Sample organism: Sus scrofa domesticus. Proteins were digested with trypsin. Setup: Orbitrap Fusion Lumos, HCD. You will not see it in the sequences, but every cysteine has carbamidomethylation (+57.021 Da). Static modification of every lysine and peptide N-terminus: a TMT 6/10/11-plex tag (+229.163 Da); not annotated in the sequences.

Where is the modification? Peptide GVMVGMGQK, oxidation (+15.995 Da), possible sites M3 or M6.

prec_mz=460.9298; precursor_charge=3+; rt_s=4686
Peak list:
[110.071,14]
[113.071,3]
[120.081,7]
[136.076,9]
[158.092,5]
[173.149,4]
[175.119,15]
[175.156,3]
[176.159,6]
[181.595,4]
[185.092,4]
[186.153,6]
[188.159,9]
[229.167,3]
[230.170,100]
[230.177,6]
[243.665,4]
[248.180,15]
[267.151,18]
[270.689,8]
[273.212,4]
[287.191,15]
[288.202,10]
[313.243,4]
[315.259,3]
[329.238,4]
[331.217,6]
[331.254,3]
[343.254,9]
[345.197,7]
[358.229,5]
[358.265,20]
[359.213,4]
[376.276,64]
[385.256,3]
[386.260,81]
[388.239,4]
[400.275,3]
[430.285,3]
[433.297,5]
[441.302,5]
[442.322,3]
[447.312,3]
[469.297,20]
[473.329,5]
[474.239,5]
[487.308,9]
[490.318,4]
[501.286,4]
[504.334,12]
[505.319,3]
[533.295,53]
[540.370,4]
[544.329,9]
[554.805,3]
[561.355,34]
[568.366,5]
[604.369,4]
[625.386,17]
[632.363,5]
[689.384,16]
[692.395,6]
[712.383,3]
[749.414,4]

b3 at 533.295, b5 at 689.384 and y4 at 692.395 will fit M3 but will not fit M6. The modified residue is M3: GVM[+15.9949]VGMGQK.

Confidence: 99%
Assigned peaks: 376.276 (y1), 504.334 (y2), 561.355 (y3), 692.395 (y4), 749.414 (y5), 287.191 (b1), 386.260 (b2), 533.295 (b3), 632.363 (b4), 689.384 (b5), 487.308 (y2-17), 544.329 (y3-17), 469.297 (b3-64), 568.366 (b4-64), 625.386 (b5-64), 358.265 (a2), 604.369 (a4), 230.170 (tag ion)